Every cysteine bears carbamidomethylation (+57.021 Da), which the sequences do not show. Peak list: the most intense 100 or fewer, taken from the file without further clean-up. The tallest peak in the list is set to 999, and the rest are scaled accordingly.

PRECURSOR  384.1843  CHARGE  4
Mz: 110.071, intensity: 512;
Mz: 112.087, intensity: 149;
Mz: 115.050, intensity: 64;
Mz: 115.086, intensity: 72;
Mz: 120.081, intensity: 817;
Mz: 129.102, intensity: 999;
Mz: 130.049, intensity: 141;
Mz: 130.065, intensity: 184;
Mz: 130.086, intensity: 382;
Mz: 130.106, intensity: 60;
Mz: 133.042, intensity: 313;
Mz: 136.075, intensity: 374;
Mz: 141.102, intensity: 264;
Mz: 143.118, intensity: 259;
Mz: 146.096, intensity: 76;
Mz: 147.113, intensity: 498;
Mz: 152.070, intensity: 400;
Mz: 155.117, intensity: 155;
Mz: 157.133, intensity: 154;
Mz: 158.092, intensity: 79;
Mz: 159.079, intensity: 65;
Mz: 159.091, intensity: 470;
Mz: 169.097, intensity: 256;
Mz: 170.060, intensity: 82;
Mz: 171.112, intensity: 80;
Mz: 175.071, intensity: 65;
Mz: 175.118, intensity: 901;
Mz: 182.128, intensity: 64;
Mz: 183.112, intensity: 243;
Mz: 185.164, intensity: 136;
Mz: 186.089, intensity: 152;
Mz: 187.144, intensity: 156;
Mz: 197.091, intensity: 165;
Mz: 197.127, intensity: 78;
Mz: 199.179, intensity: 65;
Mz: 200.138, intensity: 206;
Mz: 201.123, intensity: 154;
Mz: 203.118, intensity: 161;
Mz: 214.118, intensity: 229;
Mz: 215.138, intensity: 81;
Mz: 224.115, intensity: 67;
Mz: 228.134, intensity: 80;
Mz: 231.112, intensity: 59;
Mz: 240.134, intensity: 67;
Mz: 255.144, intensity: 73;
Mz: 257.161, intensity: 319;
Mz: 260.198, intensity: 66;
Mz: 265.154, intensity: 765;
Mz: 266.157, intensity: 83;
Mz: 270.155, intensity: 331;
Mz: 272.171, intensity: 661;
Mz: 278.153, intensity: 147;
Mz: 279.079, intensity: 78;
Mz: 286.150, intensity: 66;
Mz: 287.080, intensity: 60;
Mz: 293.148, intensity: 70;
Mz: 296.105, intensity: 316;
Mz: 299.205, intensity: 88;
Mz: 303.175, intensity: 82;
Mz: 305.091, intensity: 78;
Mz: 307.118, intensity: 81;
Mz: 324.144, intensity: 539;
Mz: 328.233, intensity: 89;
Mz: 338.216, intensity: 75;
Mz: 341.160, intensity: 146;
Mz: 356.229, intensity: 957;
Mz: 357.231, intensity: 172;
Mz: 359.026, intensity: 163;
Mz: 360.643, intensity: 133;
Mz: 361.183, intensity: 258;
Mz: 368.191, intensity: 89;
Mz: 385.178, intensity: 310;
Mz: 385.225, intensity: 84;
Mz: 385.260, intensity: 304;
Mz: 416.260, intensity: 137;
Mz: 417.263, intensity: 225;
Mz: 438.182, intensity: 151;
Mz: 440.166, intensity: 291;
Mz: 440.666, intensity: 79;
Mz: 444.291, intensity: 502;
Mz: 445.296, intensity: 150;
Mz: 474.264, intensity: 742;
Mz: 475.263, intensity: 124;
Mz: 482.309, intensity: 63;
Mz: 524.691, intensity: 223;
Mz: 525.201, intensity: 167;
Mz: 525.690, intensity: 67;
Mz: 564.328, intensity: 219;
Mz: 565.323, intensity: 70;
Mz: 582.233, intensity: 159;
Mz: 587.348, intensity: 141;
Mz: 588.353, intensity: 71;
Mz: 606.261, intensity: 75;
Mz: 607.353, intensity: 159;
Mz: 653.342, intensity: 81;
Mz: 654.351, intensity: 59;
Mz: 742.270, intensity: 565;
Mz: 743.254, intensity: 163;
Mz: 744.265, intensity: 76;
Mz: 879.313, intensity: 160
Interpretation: KAVGIWHCGSCMK
Confidence: confident, 99%
PTMs: only the fixed ones; Precursor error: +2.0 ppm; Cleavages seen: 9 of 12; Measured neutral mass: 1532.708 Da; Order not fixed by the main ion series: K1-A2, I5-W6, G9-S10
Peak labels:
mz,ion
110.071,imm. H
129.102,y1-H2O
130.086,y1-NH3
133.042,imm. C(cam)
141.102,b3-H2O(2+)
147.113,y1
159.091,imm. W
182.128,b2-H2O
183.112,b2-NH3
200.138,b2
228.134,internal-AVG
278.153,y2
287.080,internal-CGS-H2O
299.205,b3
305.091,internal-CGS
328.233,a4
338.216,b4-H2O
356.229,b4
357.231,b4+i
438.182,y3
440.166,y7(2+)
440.666,y7(2+)+i
524.691,y8-NH3(2+)
525.201,y8-NH3(2+)+i
582.233,y5
742.270,y6

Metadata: The analysed material came from Xenopus tropicalis. Sample conditions: material: whole embryo lysate, soluble fraction; genotype: wild type; treatment: uninjected control; time: stage 11.5. Which instrument? LTQ Orbitrap Elite.